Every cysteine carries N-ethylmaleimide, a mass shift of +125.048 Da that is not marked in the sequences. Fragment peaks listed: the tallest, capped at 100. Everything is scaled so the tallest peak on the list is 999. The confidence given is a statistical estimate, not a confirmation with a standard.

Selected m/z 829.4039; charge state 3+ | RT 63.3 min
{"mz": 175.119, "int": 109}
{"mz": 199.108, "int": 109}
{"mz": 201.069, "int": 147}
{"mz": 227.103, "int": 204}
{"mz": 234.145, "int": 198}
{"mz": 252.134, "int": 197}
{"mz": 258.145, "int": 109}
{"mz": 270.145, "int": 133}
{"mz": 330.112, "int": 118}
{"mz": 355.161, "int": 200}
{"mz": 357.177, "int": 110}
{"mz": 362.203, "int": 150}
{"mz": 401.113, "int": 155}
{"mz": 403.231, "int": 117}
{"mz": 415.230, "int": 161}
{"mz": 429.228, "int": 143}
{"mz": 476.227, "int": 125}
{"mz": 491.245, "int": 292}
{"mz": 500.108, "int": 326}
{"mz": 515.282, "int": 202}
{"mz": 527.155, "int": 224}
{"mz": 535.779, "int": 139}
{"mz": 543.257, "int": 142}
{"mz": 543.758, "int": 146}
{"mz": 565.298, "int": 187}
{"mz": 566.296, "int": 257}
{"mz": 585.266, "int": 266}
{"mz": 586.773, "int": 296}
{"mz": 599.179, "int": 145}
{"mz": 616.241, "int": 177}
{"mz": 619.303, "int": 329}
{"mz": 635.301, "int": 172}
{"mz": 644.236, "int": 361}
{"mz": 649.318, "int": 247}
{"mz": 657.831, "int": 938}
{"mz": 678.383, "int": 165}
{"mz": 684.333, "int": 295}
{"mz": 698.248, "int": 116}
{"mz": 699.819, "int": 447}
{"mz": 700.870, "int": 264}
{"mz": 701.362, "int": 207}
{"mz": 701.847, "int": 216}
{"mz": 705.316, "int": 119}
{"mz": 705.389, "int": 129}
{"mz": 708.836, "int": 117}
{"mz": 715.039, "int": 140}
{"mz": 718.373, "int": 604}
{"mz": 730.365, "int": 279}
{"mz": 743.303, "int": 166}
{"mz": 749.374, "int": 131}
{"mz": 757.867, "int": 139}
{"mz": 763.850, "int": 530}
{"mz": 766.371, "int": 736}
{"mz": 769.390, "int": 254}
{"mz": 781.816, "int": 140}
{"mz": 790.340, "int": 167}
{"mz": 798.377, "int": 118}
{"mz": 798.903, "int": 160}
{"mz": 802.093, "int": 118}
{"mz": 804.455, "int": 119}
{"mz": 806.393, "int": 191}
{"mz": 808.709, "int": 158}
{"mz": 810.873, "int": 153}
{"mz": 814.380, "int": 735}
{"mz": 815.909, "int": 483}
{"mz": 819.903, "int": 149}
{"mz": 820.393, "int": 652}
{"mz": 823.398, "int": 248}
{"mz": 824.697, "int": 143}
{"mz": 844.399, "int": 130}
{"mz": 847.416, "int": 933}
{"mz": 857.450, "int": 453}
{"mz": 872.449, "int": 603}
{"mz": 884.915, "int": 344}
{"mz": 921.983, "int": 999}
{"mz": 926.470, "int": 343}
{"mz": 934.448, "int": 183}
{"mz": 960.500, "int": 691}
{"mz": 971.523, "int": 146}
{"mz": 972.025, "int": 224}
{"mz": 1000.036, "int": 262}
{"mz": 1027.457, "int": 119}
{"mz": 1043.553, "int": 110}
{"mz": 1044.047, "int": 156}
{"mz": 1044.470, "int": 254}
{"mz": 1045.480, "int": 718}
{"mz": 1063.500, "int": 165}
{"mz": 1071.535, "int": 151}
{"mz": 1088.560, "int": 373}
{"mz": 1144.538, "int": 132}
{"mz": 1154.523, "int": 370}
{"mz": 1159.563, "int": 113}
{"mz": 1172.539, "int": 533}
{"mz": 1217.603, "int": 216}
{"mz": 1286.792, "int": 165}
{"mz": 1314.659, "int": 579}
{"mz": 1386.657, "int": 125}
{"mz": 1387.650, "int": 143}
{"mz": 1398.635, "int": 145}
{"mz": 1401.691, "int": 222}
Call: KRAEESGVCSPEQLEVQEQSK
Certainty: 99%
Modifications: only the fixed ones; Calculated monoisotopic mass: 2485.1755 Da; Precursor error: +5.8 ppm; Share of listed intensity explained: 46%; Cleavages seen: 13 of 20; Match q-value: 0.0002; Organism: Drosophila melanogaster; Observed mass: 2485.190 Da; Order taken from the database: K1-S6, G7-V8, S20-K21
What each peak is:
199.11 → internal PE-CO
227.10 → internal PE
234.15 → y_2
355.16 → internal PEQ
357.18 → internal EVQ
362.20 → y_3
429.23 → b_8++
491.25 → y_4
535.78 → y_9-H2O++
543.26 → b_9++
543.76 → b_9++ M+1
586.77 → b_10++
619.30 → y_5
635.30 → b_11++
649.32 → y_11-NH3++
657.83 → y_11++
684.33 → b_6-NH3
699.82 → b_12++
701.36 → b_6
718.37 → y_6
763.85 → b_13++
820.39 → b_14++
823.40 → prec-H2O+++
847.42 → y_7
857.45 → b_8
884.92 → b_15++
934.45 → b_16++
960.50 → y_8
1071.54 → y_9-NH3
1088.56 → y_9
1144.54 → a_10
1154.52 → b_10-H2O
1172.54 → b_10
1217.60 → y_10
1314.66 → y_11
1398.64 → b_12
1401.69 → y_12

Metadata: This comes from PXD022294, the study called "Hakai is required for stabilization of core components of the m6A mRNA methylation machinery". The origin of the sample is Drosophila melanogaster. Conditions of this sample: strain: S2R+; material: cells; silac mix: Hakai knockdown (heavy) vs lacZ control knockdown (light), forward. Digestion: trypsin. MS2 spectra: HCD, acquired on Q Exactive Plus.